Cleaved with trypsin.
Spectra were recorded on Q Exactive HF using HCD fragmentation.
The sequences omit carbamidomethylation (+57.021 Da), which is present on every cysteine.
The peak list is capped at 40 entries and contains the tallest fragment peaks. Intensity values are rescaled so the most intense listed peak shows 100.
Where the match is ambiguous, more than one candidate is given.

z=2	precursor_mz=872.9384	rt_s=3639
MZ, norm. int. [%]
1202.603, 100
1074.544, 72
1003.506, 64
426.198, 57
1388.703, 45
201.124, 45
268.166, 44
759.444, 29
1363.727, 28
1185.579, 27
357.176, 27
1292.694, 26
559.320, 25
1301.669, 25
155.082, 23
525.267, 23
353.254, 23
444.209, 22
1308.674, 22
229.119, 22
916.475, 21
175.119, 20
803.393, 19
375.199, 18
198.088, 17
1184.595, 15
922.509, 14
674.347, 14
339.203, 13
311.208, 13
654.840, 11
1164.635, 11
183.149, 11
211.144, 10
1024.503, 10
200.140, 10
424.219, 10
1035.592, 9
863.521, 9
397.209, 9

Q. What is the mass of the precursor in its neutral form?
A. The value is 1743.862 Da, the product of (m/z − 1.00728) and 2.

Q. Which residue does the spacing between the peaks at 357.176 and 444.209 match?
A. The separation is 87.033, consistent with serine (S) at residue mass 87.032.

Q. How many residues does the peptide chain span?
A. The peptide is 16 residues long.

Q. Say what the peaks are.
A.
mz,ion
175.119,y1 +R
375.199,y3 +AE
559.320,y5 +AL
674.347,y6 +N(deam)
803.393,y7 +E
916.475,y8 +L
1003.506,y9 +S
1074.544,y10 +A
1202.603,y11 +Q
1301.669,y12 +V
1388.703,y13 +S
229.119,b2 +DL
357.176,b3 +Q
444.209,b4 +S
1184.595,y11-H2O
1185.579,y11-NH3
426.198,b4-H2O
525.267,b5-H2O
201.124,a2

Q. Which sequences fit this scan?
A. DLQSVQASLEN(deam)ALAER (99%)

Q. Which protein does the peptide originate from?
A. DNA ligase (lig, P73196), residues 83 to 98.

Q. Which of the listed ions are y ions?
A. y1, y3, y5, y6, y7, y8, y9, y10, y11, y12 and y13.